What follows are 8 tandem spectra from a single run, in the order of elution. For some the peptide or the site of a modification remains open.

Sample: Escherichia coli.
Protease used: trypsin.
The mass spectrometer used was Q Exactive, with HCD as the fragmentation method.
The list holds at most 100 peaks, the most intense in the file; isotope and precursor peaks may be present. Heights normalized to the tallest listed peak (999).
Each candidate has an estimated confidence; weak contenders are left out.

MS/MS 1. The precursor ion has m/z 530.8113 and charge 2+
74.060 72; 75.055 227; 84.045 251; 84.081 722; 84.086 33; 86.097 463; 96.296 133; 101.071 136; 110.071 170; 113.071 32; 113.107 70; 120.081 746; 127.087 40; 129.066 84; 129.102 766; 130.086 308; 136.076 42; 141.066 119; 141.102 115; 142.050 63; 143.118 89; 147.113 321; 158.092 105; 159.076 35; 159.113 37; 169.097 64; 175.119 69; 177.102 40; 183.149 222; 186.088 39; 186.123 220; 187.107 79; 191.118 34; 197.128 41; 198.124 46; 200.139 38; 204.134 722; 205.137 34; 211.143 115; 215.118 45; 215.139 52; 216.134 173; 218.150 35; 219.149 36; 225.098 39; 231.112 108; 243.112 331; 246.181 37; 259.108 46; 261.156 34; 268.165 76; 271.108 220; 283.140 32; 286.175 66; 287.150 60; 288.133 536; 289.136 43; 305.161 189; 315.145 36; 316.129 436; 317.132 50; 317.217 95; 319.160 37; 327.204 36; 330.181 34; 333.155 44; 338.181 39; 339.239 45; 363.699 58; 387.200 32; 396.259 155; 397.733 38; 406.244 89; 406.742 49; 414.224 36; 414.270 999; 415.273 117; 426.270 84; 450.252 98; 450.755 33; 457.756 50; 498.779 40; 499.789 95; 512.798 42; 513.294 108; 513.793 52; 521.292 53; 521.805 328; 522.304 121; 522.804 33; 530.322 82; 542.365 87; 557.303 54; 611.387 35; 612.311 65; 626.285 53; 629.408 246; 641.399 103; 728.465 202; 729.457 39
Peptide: (cam)-QFVSKPIGK [65%]
Neutral mass: 1059.608 Da
Peak identities: 147.11: y1, 204.13: y2, 317.22: y3, 414.27: y4, 542.37: y5, 728.47: y7, 186.09: b1, 333.16: b2, 457.76: b8^2+, 129.10: y1-H2O, 130.09: y1-NH3, 186.12: y2-H2O, 187.11: y2-NH3, 396.26: y4-H2O, 611.39: y6-H2O, 315.15: b2-H2O, 316.13: b2-NH3, 363.70: b6-H2O^2+, 158.09: a1, 305.16: a2, 521.81: precursor-H2O^2+, 183.15: internal PI-CO, 198.12: internal SK-H2O, 211.14: internal PI, 216.13: internal SK, 268.17: internal PIG, 339.24: internal KPI, 426.27: internal SKPI, 84.05: immonium Q-NH3, 84.08: immonium K-NH3, 86.10: immonium L/I, 101.07: immonium Q, 120.08: immonium F, 205.14: y2 isotope, 317.13: b2-NH3 isotope, 415.27: y4 isotope, 522.30: precursor-H2O^2+ isotope, 522.80: precursor-H2O^2+ 2nd isotope

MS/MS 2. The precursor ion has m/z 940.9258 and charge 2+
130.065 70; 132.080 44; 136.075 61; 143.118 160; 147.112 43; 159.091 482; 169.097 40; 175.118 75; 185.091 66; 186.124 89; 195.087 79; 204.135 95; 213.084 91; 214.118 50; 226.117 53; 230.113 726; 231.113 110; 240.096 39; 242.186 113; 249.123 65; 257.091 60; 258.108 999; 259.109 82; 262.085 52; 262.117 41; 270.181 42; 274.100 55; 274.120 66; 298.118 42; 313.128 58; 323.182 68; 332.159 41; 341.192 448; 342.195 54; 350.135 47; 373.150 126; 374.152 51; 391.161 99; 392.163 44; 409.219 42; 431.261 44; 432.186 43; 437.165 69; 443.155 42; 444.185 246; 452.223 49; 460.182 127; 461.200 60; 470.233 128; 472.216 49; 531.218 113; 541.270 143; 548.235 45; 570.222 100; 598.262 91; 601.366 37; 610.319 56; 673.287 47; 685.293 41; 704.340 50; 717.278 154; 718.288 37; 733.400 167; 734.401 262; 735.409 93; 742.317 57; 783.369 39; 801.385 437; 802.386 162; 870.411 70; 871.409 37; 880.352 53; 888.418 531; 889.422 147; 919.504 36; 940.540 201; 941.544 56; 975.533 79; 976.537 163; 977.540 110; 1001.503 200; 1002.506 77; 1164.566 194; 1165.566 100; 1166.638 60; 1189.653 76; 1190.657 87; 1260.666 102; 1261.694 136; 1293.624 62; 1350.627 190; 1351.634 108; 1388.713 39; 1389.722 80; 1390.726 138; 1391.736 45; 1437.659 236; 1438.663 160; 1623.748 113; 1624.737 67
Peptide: (cam)-AEWSGEYISPYAEHGK [75%]
Neutral mass: 1879.837 Da
Peak identities: 147.11: y1, 204.14: y2, 341.19: y3, 470.23: y4, 541.27: y5, 704.34: y6, 801.39: y7, 888.42: y8, 1001.50: y9, 1164.57: y10, 1350.63: y12, 1437.66: y13, 1623.75: y14, 258.11: b2, 444.19: b3, 531.22: b4, 717.28: b6, 880.35: b7, 186.12: y2-H2O, 323.18: y3-H2O, 452.22: y4-H2O, 783.37: y7-H2O, 870.41: y8-H2O, 240.10: b2-H2O, 230.11: a2, 185.09: internal SP, 195.09: internal HG, 274.10: internal SGE, 274.12: internal WS, 332.16: internal PYA, 350.14: internal GEY, 437.17: internal SGEY, 460.18: internal EWSG, 461.20: internal PYAE, 598.26: internal PYAEH, 136.08: immonium Y, 159.09: immonium W, 259.11: b2 isotope, 342.20: y3 isotope, 718.29: b6 isotope, 802.39: y7 isotope, 871.41: y8-H2O isotope, 889.42: y8 isotope, 1002.51: y9 isotope, 1165.57: y10 isotope, 1351.63: y12 isotope, 1438.66: y13 isotope

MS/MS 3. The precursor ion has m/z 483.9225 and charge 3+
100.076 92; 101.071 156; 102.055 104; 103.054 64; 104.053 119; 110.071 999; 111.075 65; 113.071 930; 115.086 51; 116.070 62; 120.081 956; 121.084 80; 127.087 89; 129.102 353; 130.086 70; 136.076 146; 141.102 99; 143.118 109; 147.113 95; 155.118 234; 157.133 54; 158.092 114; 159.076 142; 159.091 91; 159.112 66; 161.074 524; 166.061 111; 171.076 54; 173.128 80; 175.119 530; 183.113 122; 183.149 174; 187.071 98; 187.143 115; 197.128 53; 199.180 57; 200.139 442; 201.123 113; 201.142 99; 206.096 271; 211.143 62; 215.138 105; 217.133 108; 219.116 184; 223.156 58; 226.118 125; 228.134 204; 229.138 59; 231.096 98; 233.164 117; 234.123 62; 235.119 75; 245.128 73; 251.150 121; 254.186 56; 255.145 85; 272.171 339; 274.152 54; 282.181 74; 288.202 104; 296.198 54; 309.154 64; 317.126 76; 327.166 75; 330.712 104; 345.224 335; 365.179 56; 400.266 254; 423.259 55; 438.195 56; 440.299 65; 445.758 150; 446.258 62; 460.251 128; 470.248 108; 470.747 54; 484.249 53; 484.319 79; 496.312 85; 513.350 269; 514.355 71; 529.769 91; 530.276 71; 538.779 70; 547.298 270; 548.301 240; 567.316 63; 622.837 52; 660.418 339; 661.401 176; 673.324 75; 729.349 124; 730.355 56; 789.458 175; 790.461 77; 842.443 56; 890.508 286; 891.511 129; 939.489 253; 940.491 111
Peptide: (cam)-MQGSVTEFLKPR [70%]
Neutral mass: 1448.746 Da
Peak identities: 175.12: y1, 272.17: y2, 400.27: y3, 513.35: y4, 660.42: y5, 330.71: y5^2+, 789.46: y6, 890.51: y7, 445.76: y7^2+, 567.32: y10^2+, 317.13: b2, 158.09: y1-NH3, 255.15: y2-NH3, 622.84: y11-NH3^2+, 161.07: a1, 101.07: immonium Q, 102.06: immonium E, 104.05: immonium M, 120.08: immonium F, 121.08: immonium F isotope, 446.26: y7^2+ isotope, 514.36: y4 isotope, 790.46: y6 isotope, 891.51: y7 isotope

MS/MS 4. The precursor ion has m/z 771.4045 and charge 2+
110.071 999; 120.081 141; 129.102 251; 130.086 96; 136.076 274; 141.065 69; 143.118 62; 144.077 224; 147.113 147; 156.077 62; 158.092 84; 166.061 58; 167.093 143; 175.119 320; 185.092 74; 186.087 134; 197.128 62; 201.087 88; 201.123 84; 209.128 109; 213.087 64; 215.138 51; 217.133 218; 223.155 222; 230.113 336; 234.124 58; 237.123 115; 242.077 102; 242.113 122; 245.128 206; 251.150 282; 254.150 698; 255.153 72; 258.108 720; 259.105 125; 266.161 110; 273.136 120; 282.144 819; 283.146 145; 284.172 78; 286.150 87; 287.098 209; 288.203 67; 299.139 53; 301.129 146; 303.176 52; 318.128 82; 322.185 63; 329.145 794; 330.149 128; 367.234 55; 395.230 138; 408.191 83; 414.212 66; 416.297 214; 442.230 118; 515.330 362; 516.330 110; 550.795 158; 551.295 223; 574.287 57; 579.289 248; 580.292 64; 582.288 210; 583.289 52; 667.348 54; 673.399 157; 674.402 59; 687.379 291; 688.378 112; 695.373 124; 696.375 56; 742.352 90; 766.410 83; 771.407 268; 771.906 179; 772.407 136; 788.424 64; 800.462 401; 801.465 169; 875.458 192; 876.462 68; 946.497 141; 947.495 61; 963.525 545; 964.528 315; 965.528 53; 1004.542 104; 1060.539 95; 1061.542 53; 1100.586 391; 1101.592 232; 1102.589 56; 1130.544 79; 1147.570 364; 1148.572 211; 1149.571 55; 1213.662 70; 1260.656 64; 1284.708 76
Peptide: (cam)-AEAIHYIGDLVQR [70%]
Neutral mass: 1540.794 Da
Peak identities: 175.12: y1, 303.18: y2, 515.33: y4, 687.38: y6, 800.46: y7, 963.53: y8, 1100.59: y9, 550.80: y9^2+, 1213.66: y10, 1284.71: y11, 258.11: b2, 329.15: b3, 442.23: b4, 579.29: b5, 742.35: b6, 158.09: y1-NH3, 286.15: y2-NH3, 946.50: y8-NH3, 230.11: a2, 551.30: a5, 771.41: precursor^2+, 201.09: internal EA, 223.16: internal IH-CO, 251.15: internal IH, 273.14: internal HY-CO, 301.13: internal HY, 322.19: internal AIH, 414.21: internal IHY, 110.07: immonium H, 136.08: immonium Y, 330.15: b3 isotope, 516.33: y4 isotope, 580.29: b5 isotope, 688.38: y6 isotope, 771.91: precursor^2+ isotope, 772.41: precursor^2+ 2nd isotope, 801.47: y7 isotope, 947.50: y8-NH3 isotope, 964.53: y8 isotope, 965.53: y8 2nd isotope, 1101.59: y9 isotope, 1102.59: y9 2nd isotope

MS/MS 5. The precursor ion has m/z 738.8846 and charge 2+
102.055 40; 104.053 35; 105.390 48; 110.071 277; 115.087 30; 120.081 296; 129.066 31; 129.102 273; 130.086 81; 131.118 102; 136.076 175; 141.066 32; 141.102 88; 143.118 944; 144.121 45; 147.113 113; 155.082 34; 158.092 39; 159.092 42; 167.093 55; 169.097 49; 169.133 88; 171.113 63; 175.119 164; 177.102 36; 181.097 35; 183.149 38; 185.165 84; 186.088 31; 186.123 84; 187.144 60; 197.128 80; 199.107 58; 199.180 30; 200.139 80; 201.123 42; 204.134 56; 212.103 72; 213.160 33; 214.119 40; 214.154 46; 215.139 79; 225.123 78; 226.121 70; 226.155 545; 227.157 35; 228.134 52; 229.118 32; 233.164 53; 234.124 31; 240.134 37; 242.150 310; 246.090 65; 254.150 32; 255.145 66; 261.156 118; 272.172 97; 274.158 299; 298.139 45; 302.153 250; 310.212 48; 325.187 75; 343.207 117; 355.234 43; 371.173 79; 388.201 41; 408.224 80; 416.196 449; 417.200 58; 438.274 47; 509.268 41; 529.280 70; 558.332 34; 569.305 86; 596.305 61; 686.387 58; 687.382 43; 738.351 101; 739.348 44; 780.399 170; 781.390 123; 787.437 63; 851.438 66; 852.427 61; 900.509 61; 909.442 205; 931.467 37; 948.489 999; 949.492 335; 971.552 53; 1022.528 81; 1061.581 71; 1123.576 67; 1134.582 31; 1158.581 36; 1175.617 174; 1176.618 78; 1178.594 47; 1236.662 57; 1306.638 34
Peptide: (cam)-LMNLPAPNPEAPR [85%]
PTMs: carbamidomethylation on the N-terminus
Molecular formula: C64H105N19O19S
Share of listed intensity explained: 50%
Neutral mass: 1475.755 Da
Peak identities: 175.12: y1, 272.17: y2, 343.21: y3, 569.31: y5, 780.40: y7, 851.44: y8, 948.49: y9, 1061.58: y10, 1175.62: y11, 171.11: b1, 302.15: b2, 416.20: b3, 529.28: b4, 158.09: y1-NH3, 255.15: y2-NH3, 931.47: y9-NH3, 1158.58: y11-NH3, 143.12: a1, 274.16: a2, 388.20: a3, 141.10: internal PA-CO, 169.10: internal PA, 200.14: internal NL-CO, 212.10: internal PN, 228.13: internal NL, 246.09: internal MN, 298.14: internal PEA, 325.19: internal NLP, 102.06: immonium E, 104.05: immonium M, 144.12: a1 isotope, 417.20: b3 isotope, 949.49: y9 isotope, 1176.62: y11 isotope

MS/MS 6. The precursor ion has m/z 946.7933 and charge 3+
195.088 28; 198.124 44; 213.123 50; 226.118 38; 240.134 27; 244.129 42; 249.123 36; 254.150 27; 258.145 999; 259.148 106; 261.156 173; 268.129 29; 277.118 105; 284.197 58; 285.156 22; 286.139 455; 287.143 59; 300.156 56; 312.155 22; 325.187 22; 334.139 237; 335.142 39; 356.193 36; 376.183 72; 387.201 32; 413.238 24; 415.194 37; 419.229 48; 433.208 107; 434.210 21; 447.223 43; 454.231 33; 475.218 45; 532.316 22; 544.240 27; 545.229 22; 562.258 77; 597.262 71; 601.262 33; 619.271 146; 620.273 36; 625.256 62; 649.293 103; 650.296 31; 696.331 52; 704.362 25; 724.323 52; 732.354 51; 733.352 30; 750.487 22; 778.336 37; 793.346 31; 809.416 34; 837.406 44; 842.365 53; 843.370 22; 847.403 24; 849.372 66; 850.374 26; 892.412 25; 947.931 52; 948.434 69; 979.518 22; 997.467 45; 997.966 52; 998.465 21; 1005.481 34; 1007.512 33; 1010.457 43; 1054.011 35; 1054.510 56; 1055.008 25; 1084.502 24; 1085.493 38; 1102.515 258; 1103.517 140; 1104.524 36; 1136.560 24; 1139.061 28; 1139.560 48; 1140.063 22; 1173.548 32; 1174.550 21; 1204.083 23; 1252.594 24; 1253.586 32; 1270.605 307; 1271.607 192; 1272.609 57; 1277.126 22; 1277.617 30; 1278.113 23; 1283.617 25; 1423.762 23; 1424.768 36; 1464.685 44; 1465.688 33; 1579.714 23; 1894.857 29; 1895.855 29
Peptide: (cam)-DLFEGLLVSDLDGHPAPGVAESWDNK [65%]; D(cam)LFEGLLVSDLDGHPAPGVAESWDNK [5%]
The fragments leave the site open.
Neutral mass: 2837.358 Da
Peak identities, taking the likeliest candidate: 261.16: y2, 376.18: y3, 649.29: y5, 778.34: y6, 849.37: y7, 948.43: y8, 1102.52: y10, 1173.55: y11, 1270.61: y12, 1464.69: y14, 1579.71: y15, 1894.86: y18, 997.47: y19^2+, 1054.01: y20^2+, 1277.13: y24^2+, 286.14: b2, 433.21: b3, 619.27: b5, 732.35: b6, 1139.06: b22^2+, 244.13: y2-NH3, 545.23: y4-NH3, 1084.50: y10-H2O, 1085.49: y10-NH3, 1252.59: y12-H2O, 1253.59: y12-NH3, 268.13: b2-H2O, 415.19: b3-H2O, 544.24: b4-H2O, 601.26: b5-H2O, 258.15: a2, 704.36: a6, 195.09: internal GH, 226.12: internal APG, 249.12: internal FE-CO, 254.15: internal PGV, 277.12: internal FE, 284.20: internal GLL, 300.16: internal EGL, 325.19: internal APGV, 334.14: internal FEG, 413.24: internal EGLL, 447.22: internal LFEG, 454.23: internal PGVAE, 259.15: a2 isotope, 287.14: b2 isotope, 335.14: internal FEG isotope, 434.21: b3 isotope, 620.27: b5 isotope, 650.30: y5 isotope, 733.35: b6 isotope, 850.37: y7 isotope, 997.97: y19^2+ isotope, 998.47: y19^2+ 2nd isotope, 1054.51: y20^2+ isotope, 1055.01: y20^2+ 2nd isotope, 1103.52: y10 isotope, 1104.52: y10 2nd isotope, 1139.56: b22^2+ isotope, 1140.06: b22^2+ 2nd isotope, 1174.55: y11 isotope, 1271.61: y12 isotope, 1272.61: y12 2nd isotope, 1277.62: y24^2+ isotope, 1278.11: y24^2+ 2nd isotope, 1465.69: y14 isotope, 1895.86: y18 isotope

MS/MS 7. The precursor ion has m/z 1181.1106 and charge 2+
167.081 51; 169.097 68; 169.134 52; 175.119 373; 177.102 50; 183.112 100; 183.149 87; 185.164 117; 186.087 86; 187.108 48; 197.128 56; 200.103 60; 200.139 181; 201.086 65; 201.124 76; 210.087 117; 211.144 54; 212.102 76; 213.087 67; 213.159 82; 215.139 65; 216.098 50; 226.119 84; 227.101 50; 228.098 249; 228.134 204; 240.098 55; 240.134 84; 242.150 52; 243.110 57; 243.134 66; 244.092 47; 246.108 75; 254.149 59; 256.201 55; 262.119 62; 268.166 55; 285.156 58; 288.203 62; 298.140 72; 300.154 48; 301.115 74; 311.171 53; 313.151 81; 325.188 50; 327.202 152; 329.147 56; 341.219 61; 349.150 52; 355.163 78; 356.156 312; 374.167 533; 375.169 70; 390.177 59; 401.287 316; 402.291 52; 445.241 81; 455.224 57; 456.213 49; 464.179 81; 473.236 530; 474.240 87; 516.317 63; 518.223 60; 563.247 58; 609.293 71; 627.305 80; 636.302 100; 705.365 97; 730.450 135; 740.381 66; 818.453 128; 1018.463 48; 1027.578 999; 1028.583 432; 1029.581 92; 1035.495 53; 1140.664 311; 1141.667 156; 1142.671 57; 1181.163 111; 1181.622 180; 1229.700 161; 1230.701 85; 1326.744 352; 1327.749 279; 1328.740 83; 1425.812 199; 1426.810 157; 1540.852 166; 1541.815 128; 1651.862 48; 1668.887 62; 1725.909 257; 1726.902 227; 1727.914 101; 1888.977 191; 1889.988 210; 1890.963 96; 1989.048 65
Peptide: (cam)-STQVYGQDVWLPAETLDLIR [70%]
Neutral mass: 2360.207 Da
Peak identities: 175.12: y1, 288.20: y2, 401.29: y3, 516.32: y4, 730.45: y6, 1027.58: y9, 1140.66: y10, 1326.74: y11, 1425.81: y12, 1668.89: y14, 1725.91: y15, 1888.98: y16, 246.11: b2, 374.17: b3, 473.24: b4, 636.30: b5, 1651.86: y14-NH3, 228.10: b2-H2O, 356.16: b3-H2O, 455.22: b4-H2O, 456.21: b4-NH3, 445.24: a4, 169.10: internal PA, 183.15: internal LP-CO, 186.09: internal GQ, 197.13: internal TL-H2O, 200.14: internal QV-CO, 201.09: internal AE, 211.14: internal LP, 215.14: internal TL, 216.10: internal QD-CO, 228.13: internal QV, 244.09: internal QD, 298.14: internal PAE, 301.12: internal GQD, 349.15: internal YGQ, 464.18: internal YGQD, 375.17: b3 isotope, 402.29: y3 isotope, 474.24: b4 isotope, 1028.58: y9 isotope, 1029.58: y9 2nd isotope, 1141.67: y10 isotope, 1142.67: y10 2nd isotope, 1327.75: y11 isotope, 1426.81: y12 isotope, 1726.90: y15 isotope, 1727.91: y15 2nd isotope, 1889.99: y16 isotope

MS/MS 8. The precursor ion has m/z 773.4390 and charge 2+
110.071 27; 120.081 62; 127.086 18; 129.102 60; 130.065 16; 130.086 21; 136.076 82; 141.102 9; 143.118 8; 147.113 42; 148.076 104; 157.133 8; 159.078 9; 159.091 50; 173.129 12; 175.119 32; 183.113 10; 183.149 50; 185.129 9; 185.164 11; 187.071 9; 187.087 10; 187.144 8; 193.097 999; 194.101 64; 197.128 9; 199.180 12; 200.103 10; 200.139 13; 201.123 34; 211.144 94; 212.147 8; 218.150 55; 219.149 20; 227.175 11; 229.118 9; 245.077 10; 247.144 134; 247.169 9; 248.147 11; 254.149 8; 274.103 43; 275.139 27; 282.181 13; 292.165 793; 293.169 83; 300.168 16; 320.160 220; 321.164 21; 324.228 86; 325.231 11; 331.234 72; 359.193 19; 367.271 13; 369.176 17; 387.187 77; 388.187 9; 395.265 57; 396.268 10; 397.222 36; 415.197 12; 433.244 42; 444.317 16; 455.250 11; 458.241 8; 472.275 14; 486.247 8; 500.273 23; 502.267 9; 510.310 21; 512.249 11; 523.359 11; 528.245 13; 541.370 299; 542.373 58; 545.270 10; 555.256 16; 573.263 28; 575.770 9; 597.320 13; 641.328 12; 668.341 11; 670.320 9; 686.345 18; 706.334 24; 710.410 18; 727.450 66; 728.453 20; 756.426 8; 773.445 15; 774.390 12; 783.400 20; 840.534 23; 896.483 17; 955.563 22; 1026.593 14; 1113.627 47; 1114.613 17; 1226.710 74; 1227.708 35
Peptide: (cam)-YVLSADIWPLLAK [75%]
Neutral mass: 1544.863 Da
Peak identities: 147.11: y1, 218.15: y2, 331.23: y3, 444.32: y4, 541.37: y5, 727.45: y6, 840.53: y7, 955.56: y8, 1026.59: y9, 1113.63: y10, 1226.71: y11, 320.16: b2, 433.24: b3, 706.33: b6, 129.10: y1-H2O, 130.09: y1-NH3, 200.14: y2-H2O, 201.12: y2-NH3, 502.27: b4-H2O, 193.10: a1, 292.17: a2, 157.13: internal LA-CO, 159.08: internal SA, 183.15: internal PL-CO, 185.13: internal LA, 187.07: internal AD, 199.18: internal LL-CO, 211.14: internal PL, 227.18: internal LL, 229.12: internal DI, 274.10: internal SAD, 300.17: internal IW, 324.23: internal PLL, 387.19: internal LSAD, 395.27: internal PLLA, 397.22: internal IWP, 415.20: internal DIW, 510.31: internal IWPL, 512.25: internal DIWP, 136.08: immonium Y, 159.09: immonium W, 194.10: a1 isotope, 212.15: internal PL isotope, 293.17: a2 isotope, 321.16: b2 isotope, 325.23: internal PLL isotope, 388.19: internal LSAD isotope, 396.27: internal PLLA isotope, 542.37: y5 isotope, 728.45: y6 isotope, 1227.71: y11 isotope